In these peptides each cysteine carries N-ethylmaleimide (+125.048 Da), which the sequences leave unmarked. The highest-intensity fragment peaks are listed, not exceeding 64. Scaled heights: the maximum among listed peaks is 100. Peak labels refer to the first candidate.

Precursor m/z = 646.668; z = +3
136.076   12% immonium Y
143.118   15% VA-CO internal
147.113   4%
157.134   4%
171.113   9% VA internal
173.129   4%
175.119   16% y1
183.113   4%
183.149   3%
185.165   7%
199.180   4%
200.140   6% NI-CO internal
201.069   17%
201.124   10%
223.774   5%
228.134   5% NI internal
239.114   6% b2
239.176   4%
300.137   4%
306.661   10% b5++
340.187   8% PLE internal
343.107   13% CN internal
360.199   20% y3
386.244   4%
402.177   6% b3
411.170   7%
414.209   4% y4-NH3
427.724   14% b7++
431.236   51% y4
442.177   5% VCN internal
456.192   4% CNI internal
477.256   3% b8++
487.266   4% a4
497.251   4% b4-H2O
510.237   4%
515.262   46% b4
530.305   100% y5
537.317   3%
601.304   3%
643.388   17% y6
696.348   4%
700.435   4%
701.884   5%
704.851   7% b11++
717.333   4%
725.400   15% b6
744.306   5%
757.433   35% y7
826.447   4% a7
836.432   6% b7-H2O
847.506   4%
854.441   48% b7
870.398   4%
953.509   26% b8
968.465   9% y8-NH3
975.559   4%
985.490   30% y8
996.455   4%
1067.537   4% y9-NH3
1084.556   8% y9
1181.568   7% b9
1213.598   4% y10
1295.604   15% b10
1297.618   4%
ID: HTYLPLEVCNIVAGQR
ID confidence: secure, 99%
Theoretical neutral mass: 1936.9829 Da | Intensity explained: 81% | Cleavages seen: 13 of 15 | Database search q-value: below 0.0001 | Protein match: Protein argonaute-1 (AGO1, Q32KD4) | Protein positions: 445-460 | Organism: Drosophila melanogaster | Precursor neutral mass: 1936.982 Da

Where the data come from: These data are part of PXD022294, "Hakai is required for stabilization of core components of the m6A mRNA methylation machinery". The sample comes from Drosophila melanogaster. Recorded for this sample: strain: S2R+; material: cells; genotype: control knockdown (lacZ dsRNA). The protein sample was treated with trypsin for digestion. Mass spectrometer: Q Exactive Plus. Fragmentation method: HCD.